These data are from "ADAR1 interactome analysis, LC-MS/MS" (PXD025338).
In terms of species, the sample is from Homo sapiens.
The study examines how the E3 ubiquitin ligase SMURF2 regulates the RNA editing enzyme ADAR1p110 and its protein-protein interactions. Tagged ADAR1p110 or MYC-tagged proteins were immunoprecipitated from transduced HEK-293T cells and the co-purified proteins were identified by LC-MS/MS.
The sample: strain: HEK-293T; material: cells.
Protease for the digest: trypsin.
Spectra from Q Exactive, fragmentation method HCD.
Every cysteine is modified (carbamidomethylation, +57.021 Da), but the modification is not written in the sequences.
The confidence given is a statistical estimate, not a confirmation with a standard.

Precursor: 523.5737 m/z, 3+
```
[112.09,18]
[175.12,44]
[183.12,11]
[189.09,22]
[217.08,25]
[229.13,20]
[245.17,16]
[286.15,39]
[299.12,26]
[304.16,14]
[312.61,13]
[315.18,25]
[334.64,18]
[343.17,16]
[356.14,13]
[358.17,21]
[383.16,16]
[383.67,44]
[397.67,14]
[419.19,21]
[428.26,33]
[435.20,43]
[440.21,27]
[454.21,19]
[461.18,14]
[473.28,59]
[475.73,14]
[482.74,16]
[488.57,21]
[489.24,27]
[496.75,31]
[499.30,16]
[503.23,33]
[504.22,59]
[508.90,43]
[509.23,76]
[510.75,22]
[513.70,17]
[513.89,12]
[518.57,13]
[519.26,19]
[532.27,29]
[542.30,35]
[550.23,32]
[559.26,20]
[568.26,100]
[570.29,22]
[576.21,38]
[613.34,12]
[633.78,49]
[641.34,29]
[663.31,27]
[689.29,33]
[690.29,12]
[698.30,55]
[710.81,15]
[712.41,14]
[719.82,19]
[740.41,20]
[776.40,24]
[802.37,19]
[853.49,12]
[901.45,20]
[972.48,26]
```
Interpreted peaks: no assignments
Match: unassigned
Precursor neutral mass: 1567.699 Da